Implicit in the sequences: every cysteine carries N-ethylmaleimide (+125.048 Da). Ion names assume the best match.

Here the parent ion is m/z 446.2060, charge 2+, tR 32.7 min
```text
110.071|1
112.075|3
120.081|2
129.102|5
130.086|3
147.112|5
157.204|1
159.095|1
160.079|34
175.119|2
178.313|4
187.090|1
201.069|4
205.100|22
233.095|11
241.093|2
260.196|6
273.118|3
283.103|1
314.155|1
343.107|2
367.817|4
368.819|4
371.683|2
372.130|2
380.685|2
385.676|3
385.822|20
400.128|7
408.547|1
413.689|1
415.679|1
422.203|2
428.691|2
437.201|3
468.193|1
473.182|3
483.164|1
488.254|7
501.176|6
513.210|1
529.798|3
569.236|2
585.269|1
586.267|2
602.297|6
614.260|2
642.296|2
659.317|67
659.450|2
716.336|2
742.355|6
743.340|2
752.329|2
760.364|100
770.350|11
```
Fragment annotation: 147.112 is y1+ +K | 260.196 is y2+ +L | 488.254 is y3+ +C | 602.297 is y4+ +N | 659.317 is y5+ +G | 760.364 is y6+ +T | 380.685 is y6++ | 233.095 is b2+ +MT | 129.102 is y1-H2O+ | 130.086 is y1-NH3+ | 585.269 is y4-NH3+ | 642.296 is y5-NH3+ | 742.355 is y6-H2O+ | 743.340 is y6-NH3+ | 371.683 is y6-H2O++ | 205.100 is a2+ | 437.201 is precursor-H2O++ | 273.118 is internal TGN | 343.107 is internal NC | 400.128 is internal GNC | 501.176 is internal TGNC | 513.210 is internal GNCL
Proposed peptides:
1. MTGNCLK (99%)
Chemical formula: C36H62N10O12S2 | Calculated monoisotopic mass: 890.3990 Da | Error: -1.8 ppm | Intensity explained: 68% | Bonds covered: 6 of 6 | Precursor neutral mass: 890.397 Da | Order not shown by the fragments: none

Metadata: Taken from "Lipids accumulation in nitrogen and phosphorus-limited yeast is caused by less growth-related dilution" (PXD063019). Species in the dataset: Yarrowia lipolytica and Rhodotorula toruloides. Sample conditions: strain: IFO0880; material: cells; method: label-free data-dependent acquisition, Orbitrap Fusion Lumos. Protease for the digest: trypsin. Fragmented by HCD.